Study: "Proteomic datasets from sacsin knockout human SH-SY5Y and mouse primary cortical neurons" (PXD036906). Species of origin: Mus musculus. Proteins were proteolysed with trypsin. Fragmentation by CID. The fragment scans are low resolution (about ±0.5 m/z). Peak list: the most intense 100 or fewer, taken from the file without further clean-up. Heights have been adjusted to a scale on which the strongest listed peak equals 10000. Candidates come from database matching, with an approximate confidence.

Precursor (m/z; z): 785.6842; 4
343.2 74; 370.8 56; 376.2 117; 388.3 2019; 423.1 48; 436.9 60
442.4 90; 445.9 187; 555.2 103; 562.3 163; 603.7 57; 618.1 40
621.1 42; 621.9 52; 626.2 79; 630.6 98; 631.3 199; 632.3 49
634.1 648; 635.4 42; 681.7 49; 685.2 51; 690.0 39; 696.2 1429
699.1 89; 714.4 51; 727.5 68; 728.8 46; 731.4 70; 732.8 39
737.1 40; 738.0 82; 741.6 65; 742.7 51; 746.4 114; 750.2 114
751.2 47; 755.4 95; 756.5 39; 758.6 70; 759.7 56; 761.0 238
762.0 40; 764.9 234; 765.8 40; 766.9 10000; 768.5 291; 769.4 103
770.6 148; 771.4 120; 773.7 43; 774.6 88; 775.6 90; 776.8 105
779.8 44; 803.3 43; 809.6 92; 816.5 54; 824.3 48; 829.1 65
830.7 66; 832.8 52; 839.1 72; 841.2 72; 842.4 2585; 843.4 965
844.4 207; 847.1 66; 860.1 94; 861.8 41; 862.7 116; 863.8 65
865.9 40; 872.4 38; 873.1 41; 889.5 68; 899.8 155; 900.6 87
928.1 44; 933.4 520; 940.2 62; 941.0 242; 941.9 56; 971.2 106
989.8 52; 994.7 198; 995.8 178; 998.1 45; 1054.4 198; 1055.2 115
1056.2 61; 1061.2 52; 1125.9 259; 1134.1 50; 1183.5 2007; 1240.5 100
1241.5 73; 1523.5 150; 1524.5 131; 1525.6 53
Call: [TMT6plex]-IVLATDPDADRLAVAELQEN[Deamidated]GRWK[TMT6plex] (40%); or something unlisted (60%)
Measured neutral mass: 3138.708 Da
Fragment annotation:
388.3 → y4²⁺
634.1 → y14³⁺
696.2 → y16³⁺
766.9 → y18³⁺
842.4 → b6
843.4 → b6 M+1
933.4 → y23³⁺
1125.9 → b19²⁺
1183.5 → b20²⁺